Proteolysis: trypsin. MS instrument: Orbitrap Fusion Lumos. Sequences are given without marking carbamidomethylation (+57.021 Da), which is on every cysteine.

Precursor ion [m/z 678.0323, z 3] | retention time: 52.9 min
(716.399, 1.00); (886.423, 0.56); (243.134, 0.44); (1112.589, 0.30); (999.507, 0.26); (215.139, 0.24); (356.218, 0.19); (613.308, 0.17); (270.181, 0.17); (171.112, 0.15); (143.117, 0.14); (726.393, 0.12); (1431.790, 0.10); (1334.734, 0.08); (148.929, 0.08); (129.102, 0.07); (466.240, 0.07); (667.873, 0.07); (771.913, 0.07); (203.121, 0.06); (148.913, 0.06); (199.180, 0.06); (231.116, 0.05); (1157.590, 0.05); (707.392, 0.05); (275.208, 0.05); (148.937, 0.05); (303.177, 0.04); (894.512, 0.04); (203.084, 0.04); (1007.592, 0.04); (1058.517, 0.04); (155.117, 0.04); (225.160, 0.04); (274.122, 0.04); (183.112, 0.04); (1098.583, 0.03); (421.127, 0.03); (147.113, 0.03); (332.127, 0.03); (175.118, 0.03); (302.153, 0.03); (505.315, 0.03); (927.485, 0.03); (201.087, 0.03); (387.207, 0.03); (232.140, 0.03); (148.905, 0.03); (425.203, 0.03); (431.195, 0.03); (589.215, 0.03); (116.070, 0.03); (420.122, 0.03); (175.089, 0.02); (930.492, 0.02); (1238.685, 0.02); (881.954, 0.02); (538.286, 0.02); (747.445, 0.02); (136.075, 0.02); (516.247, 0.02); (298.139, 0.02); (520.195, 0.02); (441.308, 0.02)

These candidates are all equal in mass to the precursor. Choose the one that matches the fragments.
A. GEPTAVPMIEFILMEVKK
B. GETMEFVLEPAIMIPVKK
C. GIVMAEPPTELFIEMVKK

Result: C, GIVMAEPPTELFIEMVKK.

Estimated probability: 0.99
Marked peaks:
m/z 147.113: y1
m/z 275.208: y2
m/z 505.315: y4
m/z 747.445: y6
m/z 894.512: y7
m/z 1007.592: y8
m/z 1334.734: y11
m/z 667.873: y11++
m/z 1431.790: y12
m/z 716.399: y12++
m/z 881.954: y15++
m/z 171.112: b2
m/z 270.181: b3
m/z 129.102: y1-H2O
m/z 707.392: y12-H2O++
m/z 771.913: y13-H2O++
m/z 143.117: a2
m/z 298.139: int(AEP)
m/z 302.153: int(VMA)
m/z 332.127: int(MAE)
m/z 425.203: int(EPPT)
m/z 431.195: int(VMAE)
m/z 538.286: int(PPTEL)